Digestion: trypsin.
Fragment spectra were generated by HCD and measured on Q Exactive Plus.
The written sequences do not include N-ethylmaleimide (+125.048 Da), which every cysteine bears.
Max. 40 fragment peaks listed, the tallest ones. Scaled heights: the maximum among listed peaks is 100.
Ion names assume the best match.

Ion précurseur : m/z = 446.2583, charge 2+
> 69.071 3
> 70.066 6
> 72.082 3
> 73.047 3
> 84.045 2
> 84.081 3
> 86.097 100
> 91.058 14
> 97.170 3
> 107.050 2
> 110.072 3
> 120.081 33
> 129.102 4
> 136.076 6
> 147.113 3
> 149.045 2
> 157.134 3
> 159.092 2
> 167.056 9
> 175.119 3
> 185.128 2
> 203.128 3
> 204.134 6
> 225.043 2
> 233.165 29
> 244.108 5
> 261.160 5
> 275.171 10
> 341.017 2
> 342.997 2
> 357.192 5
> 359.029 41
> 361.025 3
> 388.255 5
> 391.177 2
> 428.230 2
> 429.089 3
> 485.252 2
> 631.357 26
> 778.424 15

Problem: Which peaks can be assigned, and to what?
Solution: y1+ 147.113, y2+ 204.134, y3+ 275.171, y4+ 388.255, y6+ 631.357, y7+ 778.424, b2+ 261.160, y1-H2O+ 129.102, a2+ 233.165, internal LA-CO 157.134, internal LA 185.128, internal GW 244.108, internal GWL 357.192, internal FGW 391.177, internal GWLA 428.230, immonium K-NH3 84.081, immonium L/I 86.097, immonium F 120.081, immonium W 159.092

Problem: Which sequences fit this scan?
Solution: IFGWLAGK
Match confidence: 99%

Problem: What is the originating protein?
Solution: Trifunctional purine biosynthetic protein adenosine-3 (Gart, P00967), residues 721 to 728; it is shared, with other genes numbering 1.

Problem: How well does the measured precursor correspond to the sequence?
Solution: Compared with the calculated m/z (446.2580), the error amounts to +0.7 ppm.